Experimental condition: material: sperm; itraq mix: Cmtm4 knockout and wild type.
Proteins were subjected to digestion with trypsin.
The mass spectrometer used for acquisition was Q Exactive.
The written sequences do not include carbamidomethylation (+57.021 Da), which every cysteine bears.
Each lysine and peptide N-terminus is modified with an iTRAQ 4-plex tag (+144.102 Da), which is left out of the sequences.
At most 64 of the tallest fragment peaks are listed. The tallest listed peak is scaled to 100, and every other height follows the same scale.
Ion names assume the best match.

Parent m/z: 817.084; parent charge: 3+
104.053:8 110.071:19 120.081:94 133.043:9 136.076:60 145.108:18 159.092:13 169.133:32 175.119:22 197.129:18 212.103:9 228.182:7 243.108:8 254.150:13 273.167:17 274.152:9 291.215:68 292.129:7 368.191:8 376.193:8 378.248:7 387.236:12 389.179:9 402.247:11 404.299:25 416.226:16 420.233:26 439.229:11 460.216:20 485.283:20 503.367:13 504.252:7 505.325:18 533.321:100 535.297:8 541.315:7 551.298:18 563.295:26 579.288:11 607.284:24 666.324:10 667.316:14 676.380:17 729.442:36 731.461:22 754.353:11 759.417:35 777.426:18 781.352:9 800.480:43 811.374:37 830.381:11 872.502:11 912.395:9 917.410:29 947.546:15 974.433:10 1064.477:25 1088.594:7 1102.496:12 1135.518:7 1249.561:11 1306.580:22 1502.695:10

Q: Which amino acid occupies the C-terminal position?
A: Arginine (R).

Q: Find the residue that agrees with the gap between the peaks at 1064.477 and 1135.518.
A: Gap of 71.041 observed, consistent with residue mass 71.037 for alanine (A).

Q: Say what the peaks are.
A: y1 at 175.12, y3 at 376.19, y4 at 504.25, y5 at 667.32, y6 at 830.38, y7 at 917.41, y8 at 1064.48, y9 at 1135.52, y10 at 1249.56, y11 at 1306.58, y13 at 1502.70, b1 at 273.17, b2 at 420.23, b3 at 533.32, b5 at 729.44, b6 at 800.48, b7 at 947.55, a3 at 505.33, int(PV-CO) at 169.13, int(PV) at 197.13, int(GNA) at 243.11, int(PVG) at 254.15, int(YQ) at 292.13, int(PVGN) at 368.19, int(PVGNA) at 439.23, F immonium at 120.08, Y immonium at 136.08, cleaved tag at 145.11

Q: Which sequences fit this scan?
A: QFLPVAFPVGNAFSYYQSNR
Probability: 0.99

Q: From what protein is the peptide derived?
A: Endoplasmic reticulum transmembrane helix translocase (Atp13a1, Q9EPE9), residues 185 to 204 (shared; other genes: 1).

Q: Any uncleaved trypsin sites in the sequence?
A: No.

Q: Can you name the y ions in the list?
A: y1, y3, y4, y5, y6, y7, y8, y9, y10, y11 and y13.

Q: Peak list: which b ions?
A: b1, b2, b3, b5, b6 and b7.